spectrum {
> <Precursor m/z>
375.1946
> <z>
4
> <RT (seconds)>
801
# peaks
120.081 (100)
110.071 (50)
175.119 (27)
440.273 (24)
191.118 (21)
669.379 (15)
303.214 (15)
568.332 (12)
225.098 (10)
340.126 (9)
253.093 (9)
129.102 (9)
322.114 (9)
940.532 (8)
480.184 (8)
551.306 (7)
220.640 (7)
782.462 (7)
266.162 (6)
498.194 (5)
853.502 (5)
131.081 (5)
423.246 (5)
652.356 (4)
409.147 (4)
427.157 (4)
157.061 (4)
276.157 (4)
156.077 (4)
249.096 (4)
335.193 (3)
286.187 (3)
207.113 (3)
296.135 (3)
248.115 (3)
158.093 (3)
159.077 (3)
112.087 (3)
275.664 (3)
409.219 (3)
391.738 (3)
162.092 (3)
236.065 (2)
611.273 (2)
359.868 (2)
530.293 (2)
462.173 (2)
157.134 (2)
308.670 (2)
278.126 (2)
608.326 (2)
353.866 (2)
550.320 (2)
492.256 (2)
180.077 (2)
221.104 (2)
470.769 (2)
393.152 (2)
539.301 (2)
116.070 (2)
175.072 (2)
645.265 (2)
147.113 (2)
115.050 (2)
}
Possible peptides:
* AFSDHSALTQHKR (prob. 0.99)
Chemical formula: C64H100N22O20; Precursor error: +0.6 ppm; Intensity explained: 84%
Assignments: 110.071 [H immonium], 112.087 [R-NH3 immonium], 120.081 [F immonium], 131.081 [SA-CO internal], 158.093 [y1-NH3], 159.077 [SA internal], 175.119 [y1], 191.118 [a2], 220.640 [y3++], 225.098 [HS internal], 253.093 [DH internal], 266.162 [HK internal], 276.157 [y4-NH3++], 278.126 [HSA-H2O internal], 286.187 [y2-NH3], 296.135 [HSA internal], 303.214 [y2], 322.114 [SDH-H2O internal], 335.193 [y5++], 340.126 [SDH internal], 359.868 [y9+++], 391.738 [y6++], 409.219 [HSAL internal], 423.246 [y3-NH3], 427.157 [SDHS internal], 440.273 [y3], 470.769 [y8++], 530.293 [y9-H2O++], 539.301 [y9++], 550.320 [y4-H2O], 551.306 [y4-NH3], 568.332 [y4], 645.265 [b6], 652.356 [y5-NH3], 669.379 [y5], 782.462 [y6], 853.502 [y7], 940.532 [y8]

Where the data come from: Sample conditions: run type: standard. Peptide fragmentation: HCD. Origin: chemical peptide synthesis.